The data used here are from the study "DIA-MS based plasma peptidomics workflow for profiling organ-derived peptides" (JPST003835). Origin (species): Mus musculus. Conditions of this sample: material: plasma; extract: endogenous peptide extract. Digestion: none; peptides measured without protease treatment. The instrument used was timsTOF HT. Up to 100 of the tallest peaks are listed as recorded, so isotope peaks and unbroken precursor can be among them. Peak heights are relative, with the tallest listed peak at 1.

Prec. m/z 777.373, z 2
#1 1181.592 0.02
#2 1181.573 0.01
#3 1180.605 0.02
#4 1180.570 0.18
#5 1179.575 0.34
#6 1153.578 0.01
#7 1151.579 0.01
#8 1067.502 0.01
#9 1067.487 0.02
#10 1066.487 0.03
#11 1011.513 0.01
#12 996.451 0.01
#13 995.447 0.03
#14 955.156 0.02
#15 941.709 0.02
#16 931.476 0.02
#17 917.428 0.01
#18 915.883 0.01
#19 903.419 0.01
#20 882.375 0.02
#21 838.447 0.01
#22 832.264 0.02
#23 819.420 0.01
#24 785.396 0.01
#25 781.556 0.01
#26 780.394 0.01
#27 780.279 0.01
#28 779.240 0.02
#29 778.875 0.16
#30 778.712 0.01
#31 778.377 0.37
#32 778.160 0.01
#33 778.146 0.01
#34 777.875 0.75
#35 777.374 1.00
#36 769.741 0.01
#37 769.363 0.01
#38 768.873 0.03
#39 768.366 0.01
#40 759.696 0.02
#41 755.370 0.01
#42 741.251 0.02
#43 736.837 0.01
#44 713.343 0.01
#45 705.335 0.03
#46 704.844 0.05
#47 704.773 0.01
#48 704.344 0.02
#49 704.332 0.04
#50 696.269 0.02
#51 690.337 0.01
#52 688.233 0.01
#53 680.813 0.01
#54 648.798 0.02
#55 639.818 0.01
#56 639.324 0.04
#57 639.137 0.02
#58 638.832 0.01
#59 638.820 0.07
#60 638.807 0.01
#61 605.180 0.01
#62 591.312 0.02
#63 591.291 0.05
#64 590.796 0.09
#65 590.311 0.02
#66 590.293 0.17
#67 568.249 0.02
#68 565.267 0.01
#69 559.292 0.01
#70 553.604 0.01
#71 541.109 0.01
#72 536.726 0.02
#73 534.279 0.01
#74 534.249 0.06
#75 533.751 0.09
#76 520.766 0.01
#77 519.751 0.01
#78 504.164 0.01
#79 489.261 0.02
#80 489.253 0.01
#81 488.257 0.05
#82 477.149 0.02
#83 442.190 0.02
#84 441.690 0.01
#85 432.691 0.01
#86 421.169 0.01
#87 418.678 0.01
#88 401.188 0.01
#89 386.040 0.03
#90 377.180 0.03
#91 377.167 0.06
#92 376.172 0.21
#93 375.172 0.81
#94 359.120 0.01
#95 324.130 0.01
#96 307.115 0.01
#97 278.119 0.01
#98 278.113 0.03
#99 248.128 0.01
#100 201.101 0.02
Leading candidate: HGEESRADIAIPMQ [near certain]
Mods: none
Bond coverage: 7 of 13
Order not fixed by the main ion series: H1-E3, E4-D8
Peak labels: 278.119 -> y(2), 324.130 -> b(3), 375.172 -> y(3), 376.172 -> y(3) iso1, 432.691 -> b(8)-H2O^2+, 441.690 -> b(8)^2+, 488.257 -> y(4), 489.261 -> y(4) iso1, 533.751 -> b(10)^2+, 534.249 -> b(10)^2+ iso1, 559.292 -> y(5), 590.293 -> b(11)^2+, 590.796 -> b(11)^2+ iso1, 638.820 -> b(12)^2+, 639.324 -> b(12)^2+ iso1, 704.332 -> b(13)^2+, 768.366 -> precursor-H2O^2+, 768.873 -> precursor-NH3^2+, 777.374 -> precursor^2+, 777.875 -> precursor^2+ iso1, 778.377 -> precursor^2+ iso2, 778.875 -> precursor^2+ iso3, 882.375 -> b(8), 995.447 -> b(9), 996.451 -> b(9) iso1, 1066.487 -> b(10), 1067.487 -> b(10) iso1, 1151.579 -> a(11), 1179.575 -> b(11), 1180.570 -> b(11) iso1, 1181.573 -> b(11) iso2